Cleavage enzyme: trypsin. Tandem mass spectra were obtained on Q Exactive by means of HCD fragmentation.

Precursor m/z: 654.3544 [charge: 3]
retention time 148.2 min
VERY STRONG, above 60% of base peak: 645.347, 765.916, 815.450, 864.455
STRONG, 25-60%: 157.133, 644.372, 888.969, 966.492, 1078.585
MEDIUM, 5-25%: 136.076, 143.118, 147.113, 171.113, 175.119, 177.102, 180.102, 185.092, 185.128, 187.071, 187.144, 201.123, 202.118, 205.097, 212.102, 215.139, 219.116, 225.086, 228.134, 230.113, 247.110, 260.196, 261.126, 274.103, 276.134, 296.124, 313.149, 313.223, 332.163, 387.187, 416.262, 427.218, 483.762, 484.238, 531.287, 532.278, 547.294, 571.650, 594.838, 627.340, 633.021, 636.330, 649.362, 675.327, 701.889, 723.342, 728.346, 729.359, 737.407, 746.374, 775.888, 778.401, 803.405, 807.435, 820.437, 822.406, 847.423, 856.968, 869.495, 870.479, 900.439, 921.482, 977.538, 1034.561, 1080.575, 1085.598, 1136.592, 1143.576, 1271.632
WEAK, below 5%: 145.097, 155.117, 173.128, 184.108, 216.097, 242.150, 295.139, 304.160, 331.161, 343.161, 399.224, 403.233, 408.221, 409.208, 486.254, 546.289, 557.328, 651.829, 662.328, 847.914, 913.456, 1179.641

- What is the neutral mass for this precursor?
  First m/z − 1.00728, then × 3: 1960.041 Da.

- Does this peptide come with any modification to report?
  Yes. Modification entry: oxidation on M3.

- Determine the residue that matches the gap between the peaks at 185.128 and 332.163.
  For a gap of 147.035, the match is methionine (M) with oxidation, with residue mass 147.035.

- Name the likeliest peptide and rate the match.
  ALM[Oxidation]VGADVYRPAAIEQLK
Confidence: confident, 99%

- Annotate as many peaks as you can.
  136.08 (imm(Y)) | 147.11 (y1) | 157.13 (a2) | 185.13 (b2) | 228.13 (int. VGA) | 260.20 (y2) | 332.16 (b3) | 343.16 (int. VGAD) | 594.84 (y10 2+) | 633.02 (p-CH4SO 3+) | 644.37 (y11 2+) | 701.89 (y12 2+) | 737.41 (y13 2+) | 765.92 (y14 2+) | 778.40 (b15-H2O 2+) | 815.45 (y15 2+) | 856.97 (y16-CH4SO 2+) | 888.97 (y16 2+)
Another precursor seems to contribute: QTTLGYIDQLR, charge 2, m/z 654.35; its peaks: 175.12 (y1) | 230.11 (b2) | 331.16 (b3) | 416.26 (y3) | 531.29 (y4) | 807.44 (y6) | 864.46 (y7) | 977.54 (y8) | 1078.59 (y9) | 1179.64 (y10)